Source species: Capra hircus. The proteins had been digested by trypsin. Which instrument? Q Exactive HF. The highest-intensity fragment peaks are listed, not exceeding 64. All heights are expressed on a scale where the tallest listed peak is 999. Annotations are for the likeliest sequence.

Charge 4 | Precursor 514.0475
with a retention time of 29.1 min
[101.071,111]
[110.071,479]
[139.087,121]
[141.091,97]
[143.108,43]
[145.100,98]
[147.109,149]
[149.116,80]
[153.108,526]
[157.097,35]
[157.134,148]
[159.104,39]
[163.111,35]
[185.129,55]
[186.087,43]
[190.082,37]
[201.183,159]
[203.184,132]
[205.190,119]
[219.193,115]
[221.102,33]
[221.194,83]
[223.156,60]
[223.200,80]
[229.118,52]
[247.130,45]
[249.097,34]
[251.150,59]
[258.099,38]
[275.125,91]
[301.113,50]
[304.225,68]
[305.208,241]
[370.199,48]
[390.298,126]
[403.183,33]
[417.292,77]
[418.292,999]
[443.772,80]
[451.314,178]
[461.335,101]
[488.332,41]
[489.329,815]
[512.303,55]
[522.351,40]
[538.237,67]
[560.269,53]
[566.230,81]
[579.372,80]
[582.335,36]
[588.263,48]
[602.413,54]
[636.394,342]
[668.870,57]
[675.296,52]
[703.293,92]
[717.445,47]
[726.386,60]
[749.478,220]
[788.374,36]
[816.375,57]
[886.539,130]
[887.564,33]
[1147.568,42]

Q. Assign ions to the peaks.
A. y1 451.314, y2 522.351, y3 579.372, y4 636.394, y5 749.478, y6 886.539, y6^2 443.772, y7^2 512.303, y10^2 668.870, y11^2 726.386, b1 418.292, b2 489.329, b3 602.413, b4 717.445, a1 390.298, a2 461.335, int(AI-28) 157.134, int(AI) 185.129, int(GQ) 186.087, int(HL-28) 223.156, int(ID) 229.118, int(HH-28) 247.130, int(HL) 251.150, int(HH) 275.125, int(DGQ) 301.113, int(QHH) 403.183, imm(Q) 101.071, imm(H) 110.071

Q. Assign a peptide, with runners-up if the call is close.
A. [iTRAQ8plex]-LAIDGQQHHLGGAK[iTRAQ8plex] - 0.99

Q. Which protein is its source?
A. Fibrinogen gamma chain (A0A8C2XWS3), residues 437 to 450; the same sequence is also encoded elsewhere (other genes: 1).

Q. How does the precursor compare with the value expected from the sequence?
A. Calculated m/z 514.0495 implies an error of -3.9 ppm.

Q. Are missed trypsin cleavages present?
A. Missed cleavages: none.

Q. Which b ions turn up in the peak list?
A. b1, b2, b3 and b4.